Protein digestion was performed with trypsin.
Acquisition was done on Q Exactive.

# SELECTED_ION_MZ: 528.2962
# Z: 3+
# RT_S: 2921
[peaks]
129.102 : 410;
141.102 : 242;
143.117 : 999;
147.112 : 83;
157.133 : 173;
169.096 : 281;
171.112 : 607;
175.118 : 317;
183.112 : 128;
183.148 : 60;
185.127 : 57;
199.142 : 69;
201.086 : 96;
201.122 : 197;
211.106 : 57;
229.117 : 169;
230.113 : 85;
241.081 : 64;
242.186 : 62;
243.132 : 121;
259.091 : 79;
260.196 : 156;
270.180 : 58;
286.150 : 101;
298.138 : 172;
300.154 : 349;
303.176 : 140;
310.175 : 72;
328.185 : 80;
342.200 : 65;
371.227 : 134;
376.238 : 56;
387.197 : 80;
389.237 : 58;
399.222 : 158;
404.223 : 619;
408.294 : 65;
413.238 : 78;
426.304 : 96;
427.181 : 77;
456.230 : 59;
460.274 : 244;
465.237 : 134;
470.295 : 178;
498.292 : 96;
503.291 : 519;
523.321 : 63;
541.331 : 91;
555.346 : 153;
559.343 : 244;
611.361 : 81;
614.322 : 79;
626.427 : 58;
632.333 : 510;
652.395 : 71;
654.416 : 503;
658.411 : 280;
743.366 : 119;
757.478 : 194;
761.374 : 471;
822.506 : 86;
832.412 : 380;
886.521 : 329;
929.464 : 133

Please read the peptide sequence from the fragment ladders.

The precursor has m/z 528.2962 and charge 3+, which gives a neutral mass of 1581.867 Da.

In the y series, reading runs from the C-terminus and begins at water plus a proton (19.018):
y1 175.118: +156.100 = R
y2 303.176: +128.058 = Q
y3 404.223: +101.047 = T
y4 503.291: +99.068 = V
y5 632.333: +129.042 = E
y6 761.374: +129.041 = E
y7 832.412: +71.038 = A
y8 929.464: +97.052 = P
Delta (MH+ - last y): 653.41 = a stretch of undetermined residues

The b series is read from the N-terminus and starts from a proton (1.007):
b2 185.127: +184.120 = a gap that may be A + L/I (this step gives no order)
b4 426.304: +241.177 = a gap that may be K + L/I (this step gives no order)
b5 555.346: +129.042 = E
b6 654.416: +99.070 = V
b8 822.506: +168.090 = a gap that may be A + P (this step gives no order)

From these steps alone: <gap 184.120><gap 241.177>EVPAEEVTQR.

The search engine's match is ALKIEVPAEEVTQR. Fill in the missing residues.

AL weighs 184.121, for the gap of 184.120.
KI weighs 241.179, for the gap of 241.177.
Its calculated mass is 1581.873 Da, and the precursor gives 1581.867.

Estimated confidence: near certain, 99%
Ions assigned:
m/z 175.118: y1
m/z 303.176: y2
m/z 404.223: y3
m/z 503.291: y4
m/z 632.333: y5
m/z 761.374: y6
m/z 832.412: y7
m/z 929.464: y8
m/z 465.237: y8^2
m/z 185.127: b2
m/z 426.304: b4
m/z 555.346: b5
m/z 654.416: b6
m/z 376.238: b7^2
m/z 822.506: b8
m/z 286.150: y2-NH3
m/z 387.197: y3-NH3
m/z 614.322: y5-H2O
m/z 743.366: y6-H2O
m/z 456.230: y8-H2O^2
m/z 408.294: b4-H2O
m/z 157.133: a2
m/z 141.102: internal PA-CO
m/z 169.096: internal PA
m/z 183.112: internal VT-H2O
m/z 201.086: internal AE
m/z 201.122: internal VT
m/z 211.106: internal EV-H2O
m/z 229.117: internal EV
m/z 230.113: internal TQ
m/z 241.081: internal EE-H2O
m/z 242.186: internal LK
m/z 243.132: internal IE
m/z 259.091: internal EE
m/z 298.138: internal PAE
m/z 342.200: internal IEV
m/z 371.227: internal KIE
m/z 427.181: internal PAEE
m/z 470.295: internal KIEV
Likely co-fragmented peptide: AVEVVVAELK, 2+, precursor 528.82. Ions: y1 147.112, b2 171.112, y2 260.196, b3 300.154, y3 389.237, b4 399.222, y4 460.274, b5 498.292, y5 559.343, y6 658.411, y7 757.478, y8 886.521